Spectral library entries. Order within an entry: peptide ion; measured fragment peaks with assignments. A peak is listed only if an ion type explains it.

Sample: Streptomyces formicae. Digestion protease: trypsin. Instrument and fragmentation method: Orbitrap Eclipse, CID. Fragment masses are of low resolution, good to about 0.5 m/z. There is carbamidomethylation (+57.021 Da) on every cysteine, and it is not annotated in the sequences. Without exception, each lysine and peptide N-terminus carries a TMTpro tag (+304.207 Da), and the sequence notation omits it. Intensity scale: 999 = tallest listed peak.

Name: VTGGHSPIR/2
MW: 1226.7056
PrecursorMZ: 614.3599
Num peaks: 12
305.21 106 y_5^2
376.31 93 a_1
385.28 78 y_3
404.26 417 b_1
562.38 202 b_3
592.27 172 y_5-17
601.26 71 b_4-18
605.35 999 precursor-18^2
723.28 66 y_7
824.41 387 y_8
843.55 157 b_6
1053.60 136 b_8
Match confidence: 99%

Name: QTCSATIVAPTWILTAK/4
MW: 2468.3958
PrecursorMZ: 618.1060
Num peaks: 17
312.34 78 y_3^2
451.29 999 y_1
452.27 190 y_1+i
522.36 426 y_2
534.36 202 b_2
568.97 128 y_7^2
583.32 785 b_8^2
623.40 221 y_3
652.89 287 y_9^2
667.55 113 b_10^2
702.41 771 y_10^2
736.50 94 y_4
758.96 131 y_11^2
781.48 89 b_4
867.41 76 b_13^2
935.53 187 b_6-18
953.49 143 b_6
Match confidence: 99%

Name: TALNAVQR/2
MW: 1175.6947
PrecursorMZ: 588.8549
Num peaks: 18
175.09 111 y_1
286.12 257 y_2-17
303.21 60 y_2
385.14 62 y_3-17
402.21 70 y_3
406.25 279 b_1
473.30 87 y_4
477.33 337 b_2
579.81 875 precursor-18^2
700.42 150 y_6
704.43 253 b_4
771.43 526 y_7
772.40 48 y_7+i
775.47 653 b_5
874.50 999 b_6
875.42 61 b_6+i
1002.58 660 b_7
1003.49 136 b_7+i
Match confidence: 99%